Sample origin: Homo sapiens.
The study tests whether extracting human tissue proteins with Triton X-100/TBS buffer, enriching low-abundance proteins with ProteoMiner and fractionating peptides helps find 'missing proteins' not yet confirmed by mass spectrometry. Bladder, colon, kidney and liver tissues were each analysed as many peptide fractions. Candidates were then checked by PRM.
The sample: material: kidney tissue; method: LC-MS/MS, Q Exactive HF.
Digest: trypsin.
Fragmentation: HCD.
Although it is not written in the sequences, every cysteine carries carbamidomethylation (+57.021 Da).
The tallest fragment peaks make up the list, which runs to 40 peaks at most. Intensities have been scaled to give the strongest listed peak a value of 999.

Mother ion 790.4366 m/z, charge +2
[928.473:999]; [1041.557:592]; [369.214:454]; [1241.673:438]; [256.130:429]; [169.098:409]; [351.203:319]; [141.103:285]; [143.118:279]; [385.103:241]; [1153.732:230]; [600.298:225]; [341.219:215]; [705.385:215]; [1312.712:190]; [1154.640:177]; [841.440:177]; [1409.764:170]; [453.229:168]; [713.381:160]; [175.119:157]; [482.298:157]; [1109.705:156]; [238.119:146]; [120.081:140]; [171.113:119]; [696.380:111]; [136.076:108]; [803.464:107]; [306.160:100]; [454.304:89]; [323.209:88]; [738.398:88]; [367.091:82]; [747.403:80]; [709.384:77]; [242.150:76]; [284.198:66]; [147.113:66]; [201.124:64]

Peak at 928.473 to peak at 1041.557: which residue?
The match is leucine or isoleucine (L/I): gap 113.084, residue mass 113.084.

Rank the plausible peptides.
AVPASLISQLFFMR
How sure: high

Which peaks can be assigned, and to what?
120.081 = imm F, 141.103 = int(PA-28), 143.118 = a2, 169.098 = int(PA), 171.113 = b2, 175.119 = y1, 201.124 = int(SL), 238.119 = int(PAS-18), 242.150 = int(QL), 256.130 = int(PAS), 306.160 = y2, 369.214 = int(PASL), 453.229 = y3, 482.298 = int(PASLI), 600.298 = y4, 696.380 = y12-18^2+, 705.385 = y12^2+, 713.381 = y5, 841.440 = y6, 928.473 = y7, 1041.557 = y8, 1154.640 = y9, 1241.673 = y10, 1312.712 = y11, 1409.764 = y12

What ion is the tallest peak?
At m/z 928.473: y7, corresponding to the last 7 residues (SQLFFMR), charge 1+.

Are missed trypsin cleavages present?
The peptide contains none.